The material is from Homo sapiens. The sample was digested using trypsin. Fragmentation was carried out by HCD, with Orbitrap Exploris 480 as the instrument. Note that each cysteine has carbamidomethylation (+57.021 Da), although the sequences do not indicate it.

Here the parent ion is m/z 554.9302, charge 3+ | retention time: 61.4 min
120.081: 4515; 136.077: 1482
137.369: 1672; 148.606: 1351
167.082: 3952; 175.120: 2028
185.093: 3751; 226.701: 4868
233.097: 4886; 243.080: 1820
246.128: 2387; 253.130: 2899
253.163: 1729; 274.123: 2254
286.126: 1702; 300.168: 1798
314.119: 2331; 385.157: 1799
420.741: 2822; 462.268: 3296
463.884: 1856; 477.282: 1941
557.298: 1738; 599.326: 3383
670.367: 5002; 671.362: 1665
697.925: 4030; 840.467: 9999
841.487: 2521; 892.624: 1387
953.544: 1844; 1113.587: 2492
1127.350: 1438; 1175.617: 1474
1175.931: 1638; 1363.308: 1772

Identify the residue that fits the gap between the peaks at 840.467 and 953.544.
Taking the difference yields 113.077, in agreement with leucine or isoleucine (L/I), residue mass 113.084.

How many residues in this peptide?
15 residues long.

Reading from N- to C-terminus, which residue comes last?
That is arginine (R).

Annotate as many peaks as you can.
* 175.120 = y1+
* 233.097 = a2+
* 243.080 = b2-H2O+
* 246.128 = int(CL-CO)
* 274.123 = int(CL)
* 300.168 = y5++
* 314.119 = b3-H2O+
* 385.157 = b4-H2O+
* 420.741 = y8++
* 462.268 = y4+
* 477.282 = y9++
* 557.298 = y10++
* 599.326 = y5+
* 670.367 = y6+
* 840.467 = y8+
* 953.544 = y9+
* 1113.587 = y10+

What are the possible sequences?
#1 EMAAM(ox)CLGLAHSLSR, 0.99

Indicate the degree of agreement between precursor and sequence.
Error 0.0 ppm vs. calculated m/z 554.9302.

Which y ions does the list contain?
y1, y4, y5, y6, y8, y9 and y10.

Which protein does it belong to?
Nucleolar protein 58 (NOP58, Q9Y2X3), residues 134 to 148.

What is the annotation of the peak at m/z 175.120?
The signal at m/z 175.120 is annotated y1+: the last residue (R), charge 1+.